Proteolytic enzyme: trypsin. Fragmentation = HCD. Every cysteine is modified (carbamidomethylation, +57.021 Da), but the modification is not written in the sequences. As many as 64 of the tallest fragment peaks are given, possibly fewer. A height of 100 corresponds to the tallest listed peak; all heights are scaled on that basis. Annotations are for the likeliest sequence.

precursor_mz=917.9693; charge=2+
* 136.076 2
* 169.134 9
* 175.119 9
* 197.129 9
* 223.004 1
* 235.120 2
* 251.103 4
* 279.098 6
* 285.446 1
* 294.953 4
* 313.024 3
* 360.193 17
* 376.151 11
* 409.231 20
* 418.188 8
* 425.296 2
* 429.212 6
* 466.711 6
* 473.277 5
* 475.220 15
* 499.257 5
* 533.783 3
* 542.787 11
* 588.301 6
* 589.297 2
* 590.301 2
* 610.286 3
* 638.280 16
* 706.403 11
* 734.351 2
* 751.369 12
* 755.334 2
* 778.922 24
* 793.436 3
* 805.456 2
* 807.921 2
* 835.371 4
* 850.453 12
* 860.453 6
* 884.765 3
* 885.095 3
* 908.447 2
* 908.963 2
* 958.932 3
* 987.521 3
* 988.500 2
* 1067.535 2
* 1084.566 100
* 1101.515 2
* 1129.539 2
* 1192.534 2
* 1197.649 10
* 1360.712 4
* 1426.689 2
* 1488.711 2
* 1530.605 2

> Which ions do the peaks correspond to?
1084.57: y10
778.92: y14++
409.23: y3
360.19: internal YPV
638.28: b5
475.22: b4
850.45: y8
751.37: b6
706.40: y6
542.79: y10++
376.15: b3
1197.65: y11
175.12: y1
169.13: internal PV-CO
197.13: internal PV
860.45: y15++
279.10: b2
473.28: internal PVYL
251.10: a2
1360.71: y12
533.78: y10-H2O++
610.29: a5
987.52: y9
793.44: y7
908.96: precursor-H2O++
1129.54: b10
1067.54: y10-NH3
1426.69: b13
136.08: imm. Y
235.12: internal PH

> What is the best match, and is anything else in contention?
DYPVYLPHGSPTVPHR
Match confidence: 99%